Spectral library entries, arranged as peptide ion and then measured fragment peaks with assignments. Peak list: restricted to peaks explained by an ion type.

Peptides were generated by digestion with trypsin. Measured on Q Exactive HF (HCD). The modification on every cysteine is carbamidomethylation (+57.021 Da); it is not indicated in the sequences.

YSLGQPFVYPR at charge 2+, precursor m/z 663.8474
101.071 Th / 0.32 immonium Q
120.081 Th / 0.84 immonium F
136.076 Th / 1.00 immonium Y
158.092 Th / 0.06 y1-NH3
175.119 Th / 0.37 y1
223.108 Th / 0.21 a2
233.093 Th / 0.05 b2-H2O
251.104 Th / 0.18 b2
258.145 Th / 0.11 SLG internal
272.171 Th / 0.14 y2
299.172 Th / 0.06 LGQ internal
344.198 Th / 0.09 PFV internal
778.424 Th / 0.82 y6
963.508 Th / 0.26 y8
Confidence: 99%